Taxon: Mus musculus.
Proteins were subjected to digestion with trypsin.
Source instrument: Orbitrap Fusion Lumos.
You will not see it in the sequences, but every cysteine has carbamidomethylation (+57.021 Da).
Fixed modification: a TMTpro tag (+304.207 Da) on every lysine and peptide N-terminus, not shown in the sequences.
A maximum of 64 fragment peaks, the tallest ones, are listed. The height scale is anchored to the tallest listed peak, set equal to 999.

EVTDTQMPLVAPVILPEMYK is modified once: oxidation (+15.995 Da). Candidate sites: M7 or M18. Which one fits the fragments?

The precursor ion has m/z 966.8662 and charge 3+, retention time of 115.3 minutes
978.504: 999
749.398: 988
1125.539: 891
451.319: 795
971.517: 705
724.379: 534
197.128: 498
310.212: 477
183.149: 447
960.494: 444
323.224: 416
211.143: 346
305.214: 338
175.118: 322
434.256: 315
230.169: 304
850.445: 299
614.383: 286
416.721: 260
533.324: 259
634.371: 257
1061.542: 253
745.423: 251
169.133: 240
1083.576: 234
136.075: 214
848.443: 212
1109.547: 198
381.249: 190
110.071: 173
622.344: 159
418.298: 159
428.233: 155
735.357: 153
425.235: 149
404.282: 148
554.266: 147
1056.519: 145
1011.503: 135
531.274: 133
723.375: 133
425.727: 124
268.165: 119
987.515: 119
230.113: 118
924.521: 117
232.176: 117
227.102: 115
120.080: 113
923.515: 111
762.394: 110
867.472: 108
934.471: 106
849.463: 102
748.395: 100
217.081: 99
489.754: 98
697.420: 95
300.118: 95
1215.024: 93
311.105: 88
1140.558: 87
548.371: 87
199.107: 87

The modification is on M7: EVTDTQM(ox)PLVAPVILPEMYK. Ion(s) y3 at 745.423, y5 at 971.517 and b7 at 1125.539: match for M7, no match for M18.

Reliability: secure, 99%
Peak identities: 451.319 y1; 614.383 y2; 745.423 y3; 971.517 y5; 434.256 b1; 533.324 b2; 634.371 b3; 749.398 b4; 850.445 b5; 978.504 b6; 1125.539 b7; 960.494 b6-H2O; 1061.542 b7-CH4SO; 169.133 internal PV-CO; 183.149 internal PL-CO; 197.128 internal PV; 199.107 internal PE-CO; 211.143 internal PL; 217.081 internal TD; 227.102 internal PE; 230.113 internal TQ; 268.165 internal VAP; 310.212 internal PLV; 381.249 internal PLVA; 136.075 imm Y; 305.214 cleaved tag